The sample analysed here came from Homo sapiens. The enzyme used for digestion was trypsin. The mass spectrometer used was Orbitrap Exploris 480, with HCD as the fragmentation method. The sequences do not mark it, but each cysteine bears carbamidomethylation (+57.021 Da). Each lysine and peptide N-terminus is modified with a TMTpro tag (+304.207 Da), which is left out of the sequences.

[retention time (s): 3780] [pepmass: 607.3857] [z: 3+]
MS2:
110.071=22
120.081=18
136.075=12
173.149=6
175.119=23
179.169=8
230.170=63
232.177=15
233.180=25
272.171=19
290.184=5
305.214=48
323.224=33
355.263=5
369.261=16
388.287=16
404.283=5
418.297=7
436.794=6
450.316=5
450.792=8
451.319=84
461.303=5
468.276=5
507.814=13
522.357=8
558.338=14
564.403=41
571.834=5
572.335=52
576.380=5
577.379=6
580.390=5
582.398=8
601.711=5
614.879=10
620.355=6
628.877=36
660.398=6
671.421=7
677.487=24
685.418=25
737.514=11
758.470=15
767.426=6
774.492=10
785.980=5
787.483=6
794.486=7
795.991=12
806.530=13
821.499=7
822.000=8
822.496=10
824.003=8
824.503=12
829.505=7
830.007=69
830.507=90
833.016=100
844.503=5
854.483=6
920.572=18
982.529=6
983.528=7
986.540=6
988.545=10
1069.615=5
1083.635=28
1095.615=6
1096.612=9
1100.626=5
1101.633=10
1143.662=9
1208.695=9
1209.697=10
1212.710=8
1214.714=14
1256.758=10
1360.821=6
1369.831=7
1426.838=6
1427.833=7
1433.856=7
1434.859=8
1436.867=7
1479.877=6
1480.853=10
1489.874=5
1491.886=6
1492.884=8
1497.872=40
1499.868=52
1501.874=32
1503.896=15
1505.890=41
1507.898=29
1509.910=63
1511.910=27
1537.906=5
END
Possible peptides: {"KYNELLK": "99%"}
PTMs: only the fixed ones | Chemical formula: C66[13C]21H145N13[15N]6O21 | Precursor error: -2.0 ppm | Bonds covered: 6 of 6 | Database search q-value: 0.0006 | Order not shown by the fragments: none
Annotation:
* 136.075 = immonium Y
* 305.214 = cleaved tag
* 369.261 = b1++
* 450.792 = b2++
* 451.319 = y1+
* 507.814 = b3++
* 564.403 = y2+
* 572.335 = b4++
* 601.711 = prec-NH3+++
* 628.877 = b5++
* 677.487 = y3+
* 685.418 = b6++
* 737.514 = b1+
* 806.530 = y4+
* 920.572 = y5+
* 1083.635 = y6+
* 1143.662 = b4+
* 1256.758 = b5+
* 1369.831 = b6+